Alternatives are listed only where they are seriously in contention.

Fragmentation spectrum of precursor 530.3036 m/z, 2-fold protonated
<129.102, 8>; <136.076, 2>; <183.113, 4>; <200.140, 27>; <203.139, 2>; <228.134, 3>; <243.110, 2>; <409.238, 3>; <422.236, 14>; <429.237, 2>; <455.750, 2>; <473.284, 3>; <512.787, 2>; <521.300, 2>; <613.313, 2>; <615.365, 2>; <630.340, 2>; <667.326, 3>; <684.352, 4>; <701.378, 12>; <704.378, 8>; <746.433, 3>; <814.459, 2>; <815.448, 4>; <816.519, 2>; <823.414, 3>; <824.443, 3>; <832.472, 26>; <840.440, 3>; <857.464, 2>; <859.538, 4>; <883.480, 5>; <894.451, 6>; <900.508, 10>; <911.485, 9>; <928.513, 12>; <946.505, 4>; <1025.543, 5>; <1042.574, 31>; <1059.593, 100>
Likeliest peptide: NLKKMNQAL
Estimated confidence: very strong, 99%
Monoisotopic mass: 1058.5906 Da; Precursor error: +1.9 ppm; Explained intensity: 63%; Measured neutral mass: 1058.593 Da
Peak labels: 203.139 [y2]; 704.378 [y6]; 832.472 [y7]; 473.284 [y8^2]; 228.134 [b2]; 615.365 [b5]; 857.464 [b7]; 429.237 [b7^2]; 928.513 [b8]; 815.448 [y7-NH3]; 840.440 [b7-NH3]; 911.485 [b8-NH3]; 455.750 [b8-H2O^2]; 200.140 [a2]; 900.508 [a8]; 521.300 [precursor-H2O^2]; 1059.593 [precursor]

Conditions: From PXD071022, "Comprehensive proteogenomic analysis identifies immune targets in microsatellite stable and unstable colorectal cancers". Sample source (organism): Homo sapiens. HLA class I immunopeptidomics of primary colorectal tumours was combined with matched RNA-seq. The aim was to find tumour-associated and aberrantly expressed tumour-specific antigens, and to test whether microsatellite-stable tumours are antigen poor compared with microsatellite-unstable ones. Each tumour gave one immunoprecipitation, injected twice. Conditions of this sample: material: primary tumor tissue (colon); clinical group: colorectal signet ring cell carcinoma; extract: HLA class I peptides (W6/32 immunoprecipitation). No enzymatic digestion preceded the measurement of these peptides. Measurements were performed with Orbitrap Ascend as the instrument.